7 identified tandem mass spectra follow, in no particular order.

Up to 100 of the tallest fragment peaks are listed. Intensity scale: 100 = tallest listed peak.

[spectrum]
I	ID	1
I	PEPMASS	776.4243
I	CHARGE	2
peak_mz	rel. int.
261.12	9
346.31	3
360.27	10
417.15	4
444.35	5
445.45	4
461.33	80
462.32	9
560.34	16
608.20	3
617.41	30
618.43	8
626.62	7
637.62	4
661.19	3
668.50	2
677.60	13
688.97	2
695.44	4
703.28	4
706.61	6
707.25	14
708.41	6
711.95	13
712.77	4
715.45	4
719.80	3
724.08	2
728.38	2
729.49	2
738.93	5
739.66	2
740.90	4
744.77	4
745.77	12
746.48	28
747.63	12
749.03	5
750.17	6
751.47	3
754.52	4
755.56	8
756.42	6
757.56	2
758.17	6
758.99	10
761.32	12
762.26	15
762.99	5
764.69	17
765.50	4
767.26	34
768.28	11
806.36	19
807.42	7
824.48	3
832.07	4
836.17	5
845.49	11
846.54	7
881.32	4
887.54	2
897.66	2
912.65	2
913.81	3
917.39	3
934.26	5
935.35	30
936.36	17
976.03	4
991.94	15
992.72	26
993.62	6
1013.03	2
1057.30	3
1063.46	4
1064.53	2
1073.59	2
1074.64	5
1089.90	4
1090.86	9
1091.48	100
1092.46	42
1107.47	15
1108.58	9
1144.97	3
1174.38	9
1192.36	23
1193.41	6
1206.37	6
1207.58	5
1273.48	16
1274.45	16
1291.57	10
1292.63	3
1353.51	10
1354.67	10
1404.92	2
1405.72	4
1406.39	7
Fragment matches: 261.12 (y(2)); 360.27 (y(3)); 461.33 (y(4)); 617.41 (y(6)); 746.48 (y(7)); 845.49 (y(8)); 1107.47 (y(10)); 1353.51 (y(12)); 677.60 (y(12)(2+)); 346.31 (b(3)); 707.25 (b(6)); 806.36 (b(7)); 935.35 (b(8)); 1091.48 (b(10)); 1291.57 (b(12)); 1405.72 (b(13)); 444.35 (y(4)-NH3); 728.38 (y(7)-H2O); 917.39 (b(8)-H2O); 1073.59 (b(10)-H2O); 560.34 (b(5) or y(5)); 992.72 (y(9) or b(9)); 767.26 (p-H2O(2+)); 462.32 (y(4) M+1); 618.43 (y(6) M+1); 708.41 (b(6) M+1); 747.63 (y(7) M+1); 807.42 (b(7) M+1); 846.54 (y(8) M+1); 936.36 (b(8) M+1); 1092.46 (b(10) M+1); 1108.58 (y(10) M+1); 1292.63 (b(12) M+1); 1354.67 (y(12) M+1)
Candidate peptides:
1) VVFVDFVEGVTVNK	99%
Matched intensity: 61%
Backbone bonds with an ion: 10 of 13
Measured neutral mass: 1550.834 Da
Order not shown by the fragments: D5-F6, G9-V10

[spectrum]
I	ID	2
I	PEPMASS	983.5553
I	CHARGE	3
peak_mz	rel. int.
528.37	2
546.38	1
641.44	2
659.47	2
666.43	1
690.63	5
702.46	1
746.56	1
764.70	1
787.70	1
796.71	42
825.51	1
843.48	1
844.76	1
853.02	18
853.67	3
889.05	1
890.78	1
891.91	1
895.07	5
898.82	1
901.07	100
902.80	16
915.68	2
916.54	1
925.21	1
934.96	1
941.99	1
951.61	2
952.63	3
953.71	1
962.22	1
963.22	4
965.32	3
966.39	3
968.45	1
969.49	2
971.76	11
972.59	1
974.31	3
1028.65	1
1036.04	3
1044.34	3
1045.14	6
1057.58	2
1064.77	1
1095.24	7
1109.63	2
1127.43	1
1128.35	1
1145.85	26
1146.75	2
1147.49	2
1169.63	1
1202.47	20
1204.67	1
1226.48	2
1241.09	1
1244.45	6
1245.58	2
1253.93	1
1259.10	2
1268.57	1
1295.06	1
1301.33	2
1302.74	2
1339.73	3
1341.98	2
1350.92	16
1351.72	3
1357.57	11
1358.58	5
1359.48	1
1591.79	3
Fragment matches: 1591.79 (y(14)); 796.71 (y(14)(2+)); 853.02 (y(15)(2+)); 902.80 (y(16)(2+)); 1044.34 (y(19)(2+)); 1095.24 (y(20)(2+)); 1145.85 (y(21)(2+)); 1202.47 (y(22)(2+)); 1350.92 (y(25)(2+)); 901.07 (y(25)(3+)); 659.47 (b(6)); 1244.45 (b(12)); 1357.57 (b(13)); 1339.73 (b(13)-H2O); 971.76 (y(18)-H2O(2+) or y(18)-NH3(2+)); 1245.58 (b(12) M+1); 1358.58 (b(13) M+1)
Candidate peptides:
1) FTPSLITTQGVVIPDTHLINVNQVITK	99%
Matched intensity: 74%
Backbone bonds with an ion: 8 of 26
Measured neutral mass: 2947.644 Da
Order not shown by the fragments: F1-T2, P3-L5, Q9-V11, P14-K27

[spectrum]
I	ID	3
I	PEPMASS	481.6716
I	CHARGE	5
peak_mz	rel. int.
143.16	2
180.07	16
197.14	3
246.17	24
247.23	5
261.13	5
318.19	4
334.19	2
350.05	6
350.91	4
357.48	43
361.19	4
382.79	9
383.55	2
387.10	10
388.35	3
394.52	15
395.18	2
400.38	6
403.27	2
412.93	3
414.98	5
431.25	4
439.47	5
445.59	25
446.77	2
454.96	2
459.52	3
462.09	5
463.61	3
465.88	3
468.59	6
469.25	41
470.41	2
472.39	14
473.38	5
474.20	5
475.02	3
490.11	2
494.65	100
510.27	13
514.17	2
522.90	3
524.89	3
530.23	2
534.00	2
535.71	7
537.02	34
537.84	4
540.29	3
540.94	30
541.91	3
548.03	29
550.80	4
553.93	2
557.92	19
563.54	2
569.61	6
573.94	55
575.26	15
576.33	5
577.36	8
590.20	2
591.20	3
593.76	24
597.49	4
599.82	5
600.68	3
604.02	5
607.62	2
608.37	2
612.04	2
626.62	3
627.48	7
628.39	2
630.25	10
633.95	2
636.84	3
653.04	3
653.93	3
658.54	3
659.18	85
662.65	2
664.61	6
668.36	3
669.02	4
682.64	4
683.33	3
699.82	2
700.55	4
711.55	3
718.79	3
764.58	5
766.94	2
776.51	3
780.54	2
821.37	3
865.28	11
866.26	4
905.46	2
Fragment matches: 246.17 (y(2)); 361.19 (y(3)); 548.03 (y(14)(3+)); 593.76 (y(15)(3+)); 261.13 (b(2)); 318.19 (b(3)); 431.25 (b(4)); 627.48 (b(6)); 382.79 (b(7)(2+)); 510.27 (b(5)-H2O or y(13)(3+)); 659.18 (y(17)(3+) or b(12)-H2O(2+)); 628.39 (b(6) M+1)
Candidate peptides:
1) IM[Oxidation]GIPVHISIEEIKKPELDAR	99%
Matched intensity: 23%
Backbone bonds with an ion: 7 of 20
Measured neutral mass: 2403.322 Da
Order not shown by the fragments: I1-M2, P5-V6, I8-L18, A20-R21

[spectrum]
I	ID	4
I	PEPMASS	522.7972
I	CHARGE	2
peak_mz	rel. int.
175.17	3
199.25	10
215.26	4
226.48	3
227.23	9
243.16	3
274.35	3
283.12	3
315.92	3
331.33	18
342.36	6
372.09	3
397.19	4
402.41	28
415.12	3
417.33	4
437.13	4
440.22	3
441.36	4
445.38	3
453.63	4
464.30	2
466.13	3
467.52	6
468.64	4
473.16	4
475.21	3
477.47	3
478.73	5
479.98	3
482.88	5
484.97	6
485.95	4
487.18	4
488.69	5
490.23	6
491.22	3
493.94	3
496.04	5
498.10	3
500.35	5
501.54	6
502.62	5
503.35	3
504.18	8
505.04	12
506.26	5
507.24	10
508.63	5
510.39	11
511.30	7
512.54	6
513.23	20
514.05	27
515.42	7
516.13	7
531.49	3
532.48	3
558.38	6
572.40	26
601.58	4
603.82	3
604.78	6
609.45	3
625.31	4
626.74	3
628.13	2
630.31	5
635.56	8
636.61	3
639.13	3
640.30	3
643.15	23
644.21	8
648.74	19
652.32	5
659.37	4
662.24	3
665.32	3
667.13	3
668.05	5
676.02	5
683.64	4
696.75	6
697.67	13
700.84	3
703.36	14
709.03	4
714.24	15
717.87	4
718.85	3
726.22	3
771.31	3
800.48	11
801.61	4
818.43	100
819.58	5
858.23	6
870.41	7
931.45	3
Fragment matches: 175.17 (y(1)); 274.35 (y(2)); 331.33 (y(3)); 402.41 (y(4)); 515.42 (y(5)); 572.40 (y(6)); 703.36 (y(7)); 818.43 (y(8)); 931.45 (y(9)); 227.23 (b(2)); 342.36 (b(3)); 643.15 (b(6)); 714.24 (b(7)); 800.48 (y(8)-H2O); 199.25 (a(2)); 514.05 (p-H2O(2+)); 644.21 (b(6) M+1); 801.61 (y(8)-H2O M+1); 819.58 (y(8) M+1)
Candidate peptides:
1) IIDMGIAGVR	99%
Matched intensity: 45%
Backbone bonds with an ion: 9 of 9
Measured neutral mass: 1043.580 Da
Order not shown by the fragments: none

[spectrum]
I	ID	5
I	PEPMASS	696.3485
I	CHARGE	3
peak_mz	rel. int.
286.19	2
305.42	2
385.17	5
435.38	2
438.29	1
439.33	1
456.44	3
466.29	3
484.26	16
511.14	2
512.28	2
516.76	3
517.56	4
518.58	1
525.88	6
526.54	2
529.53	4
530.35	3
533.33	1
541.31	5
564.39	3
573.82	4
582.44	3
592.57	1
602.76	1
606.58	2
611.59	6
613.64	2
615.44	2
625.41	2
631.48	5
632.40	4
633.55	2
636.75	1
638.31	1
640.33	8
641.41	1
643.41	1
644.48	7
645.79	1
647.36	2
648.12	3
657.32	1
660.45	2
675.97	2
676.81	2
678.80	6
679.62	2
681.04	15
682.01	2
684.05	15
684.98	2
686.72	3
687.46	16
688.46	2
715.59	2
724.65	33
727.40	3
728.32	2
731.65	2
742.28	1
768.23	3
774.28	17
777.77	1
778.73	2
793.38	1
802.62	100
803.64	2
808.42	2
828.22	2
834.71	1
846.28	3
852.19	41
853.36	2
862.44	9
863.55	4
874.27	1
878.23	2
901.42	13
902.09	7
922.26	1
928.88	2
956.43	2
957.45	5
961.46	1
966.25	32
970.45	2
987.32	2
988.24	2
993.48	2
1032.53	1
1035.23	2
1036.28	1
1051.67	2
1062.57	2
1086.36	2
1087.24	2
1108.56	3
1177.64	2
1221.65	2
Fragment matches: 573.82 (y(9)(2+)); 631.48 (y(10)(2+)); 681.04 (y(11)(2+)); 724.65 (y(12)(2+)); 774.28 (y(13)(2+)); 802.62 (y(14)(2+)); 852.19 (y(15)(2+)); 901.42 (y(16)(2+)); 966.25 (y(17)(2+)); 385.17 (b(4)); 484.26 (b(5)); 541.31 (b(6)); 640.33 (b(7)); 727.40 (b(8)); 808.42 (b(9)-H2O); 641.41 (b(7) M+1); 728.32 (b(8) M+1)
Candidate peptides:
1) GVEVVGVSVDSQFTHNAWR	99%
Matched intensity: 57%
Backbone bonds with an ion: 9 of 18
Measured neutral mass: 2086.024 Da
Order not shown by the fragments: G1-V2, S11-R19

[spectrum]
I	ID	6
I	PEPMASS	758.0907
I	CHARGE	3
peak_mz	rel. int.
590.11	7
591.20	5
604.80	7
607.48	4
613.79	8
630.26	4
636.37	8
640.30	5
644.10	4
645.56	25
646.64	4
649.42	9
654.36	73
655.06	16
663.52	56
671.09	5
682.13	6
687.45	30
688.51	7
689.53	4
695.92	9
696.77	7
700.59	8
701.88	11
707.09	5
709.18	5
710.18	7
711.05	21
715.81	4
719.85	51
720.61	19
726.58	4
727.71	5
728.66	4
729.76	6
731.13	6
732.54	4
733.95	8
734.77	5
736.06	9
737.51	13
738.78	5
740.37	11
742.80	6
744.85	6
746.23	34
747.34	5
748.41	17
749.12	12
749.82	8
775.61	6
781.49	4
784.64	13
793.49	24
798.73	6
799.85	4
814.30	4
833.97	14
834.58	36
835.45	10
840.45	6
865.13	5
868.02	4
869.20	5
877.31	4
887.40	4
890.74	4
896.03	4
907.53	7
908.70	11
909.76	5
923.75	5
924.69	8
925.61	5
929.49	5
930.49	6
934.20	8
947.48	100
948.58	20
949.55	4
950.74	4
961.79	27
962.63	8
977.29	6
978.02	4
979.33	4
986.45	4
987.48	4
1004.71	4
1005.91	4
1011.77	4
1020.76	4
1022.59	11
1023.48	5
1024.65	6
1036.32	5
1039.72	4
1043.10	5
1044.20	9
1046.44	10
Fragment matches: 687.45 (y(7)); 834.58 (y(8)); 947.48 (y(9)); 1046.44 (y(10)); 613.79 (b(12)(2+)); 663.52 (b(13)(2+)); 719.85 (b(14)(2+)); 654.36 (b(13)-H2O(2+)); 711.05 (b(14)-H2O(2+)); 784.64 (b(15)-H2O(2+)); 793.49 (b(15)(2+) or b(8)-H2O); 688.51 (y(7) M+1); 835.45 (y(8) M+1); 948.58 (y(9) M+1)
Candidate peptides:
1) ALSHSLTTLQSSVIFPALSTAK	99%
Matched intensity: 43%
Backbone bonds with an ion: 4 of 21
Measured neutral mass: 2271.250 Da
Order not shown by the fragments: A1-S12, P16-K22

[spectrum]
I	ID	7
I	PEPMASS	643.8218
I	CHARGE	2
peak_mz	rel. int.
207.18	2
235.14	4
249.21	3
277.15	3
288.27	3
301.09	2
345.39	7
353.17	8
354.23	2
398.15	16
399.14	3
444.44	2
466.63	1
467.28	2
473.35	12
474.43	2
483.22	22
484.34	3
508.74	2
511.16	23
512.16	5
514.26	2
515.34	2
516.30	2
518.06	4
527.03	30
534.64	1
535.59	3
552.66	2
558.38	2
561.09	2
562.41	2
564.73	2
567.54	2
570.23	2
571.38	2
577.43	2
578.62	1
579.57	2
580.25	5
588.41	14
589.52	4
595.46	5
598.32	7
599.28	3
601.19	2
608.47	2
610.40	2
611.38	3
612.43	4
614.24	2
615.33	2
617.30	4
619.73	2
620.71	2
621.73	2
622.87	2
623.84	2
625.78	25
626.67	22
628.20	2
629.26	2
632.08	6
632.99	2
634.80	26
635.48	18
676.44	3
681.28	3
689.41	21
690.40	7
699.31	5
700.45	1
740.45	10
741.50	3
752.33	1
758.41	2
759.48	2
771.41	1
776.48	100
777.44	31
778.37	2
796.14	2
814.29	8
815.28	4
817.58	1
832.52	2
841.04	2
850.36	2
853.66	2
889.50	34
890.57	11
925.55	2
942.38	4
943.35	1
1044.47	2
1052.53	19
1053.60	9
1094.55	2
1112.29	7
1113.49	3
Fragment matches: 288.27 (y(2)); 473.35 (y(4)); 588.41 (y(5)); 689.41 (y(6)); 776.48 (y(7)); 889.50 (y(8)); 1052.53 (y(9)); 527.03 (y(9)(2+)); 235.14 (b(2)); 398.15 (b(3)); 511.16 (b(4)); 598.32 (b(5)); 699.31 (b(6)); 814.29 (b(7)); 942.38 (b(8)); 758.41 (y(7)-H2O); 580.25 (b(5)-H2O); 681.28 (b(6)-H2O); 1094.55 (b(10)-H2O); 207.18 (a(2)); 483.22 (a(4)); 634.80 (p-H2O(2+)); 399.14 (b(3) M+1); 474.43 (y(4) M+1); 512.16 (b(4) M+1); 589.52 (y(5) M+1); 599.28 (b(5) M+1); 690.40 (y(6) M+1); 700.45 (b(6) M+1); 777.44 (y(7) M+1); 815.28 (b(7) M+1); 890.57 (y(8) M+1); 943.35 (b(8) M+1); 1053.60 (y(9) M+1)
Candidate peptides:
1) YAYISTDQGLR	99%
Matched intensity: 66%
Backbone bonds with an ion: 8 of 10
Measured neutral mass: 1285.629 Da
Order not shown by the fragments: Y1-A2, L10-R11

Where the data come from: The study covers Bathymodiolus thermophilus and Bathymodiolus azoricus. Proteolytic enzyme: trypsin. Expect fragment mass errors of up to 0.5 m/z.